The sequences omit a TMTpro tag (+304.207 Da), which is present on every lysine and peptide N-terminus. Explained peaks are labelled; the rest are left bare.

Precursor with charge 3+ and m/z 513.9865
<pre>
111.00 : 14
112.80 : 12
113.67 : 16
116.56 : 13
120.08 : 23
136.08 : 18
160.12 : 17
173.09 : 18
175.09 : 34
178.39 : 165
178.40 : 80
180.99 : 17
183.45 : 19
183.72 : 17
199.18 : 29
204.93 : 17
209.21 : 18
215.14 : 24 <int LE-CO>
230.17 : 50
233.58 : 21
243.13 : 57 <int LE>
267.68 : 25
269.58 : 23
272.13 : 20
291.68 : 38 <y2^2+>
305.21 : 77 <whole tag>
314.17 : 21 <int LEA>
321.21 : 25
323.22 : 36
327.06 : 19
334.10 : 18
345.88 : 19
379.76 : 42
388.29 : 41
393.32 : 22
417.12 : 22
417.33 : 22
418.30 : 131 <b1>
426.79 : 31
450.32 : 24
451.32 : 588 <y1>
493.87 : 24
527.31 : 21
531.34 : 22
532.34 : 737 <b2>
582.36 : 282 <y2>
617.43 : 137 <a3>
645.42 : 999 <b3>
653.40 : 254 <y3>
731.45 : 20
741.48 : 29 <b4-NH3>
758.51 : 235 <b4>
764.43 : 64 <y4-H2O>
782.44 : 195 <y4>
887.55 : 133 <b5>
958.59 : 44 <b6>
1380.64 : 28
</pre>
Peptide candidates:
#1 LNLLEAMK (99%)
Mods: only the fixed ones
Chemical formula: C57[13C]14H124N12[15N]4O18S
Precursor mass error: +1.6 ppm
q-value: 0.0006

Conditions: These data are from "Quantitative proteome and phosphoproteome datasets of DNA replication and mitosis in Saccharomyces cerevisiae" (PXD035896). Derived from Saccharomyces cerevisiae. Conditions of this sample: strain: W303; material: cells; genotype: wild type; medium: YEPD (yeast extract, peptone, glucose); method: TMT isobaric labelling. Protein digestion was performed with trypsin. Peptide fragmentation: HCD.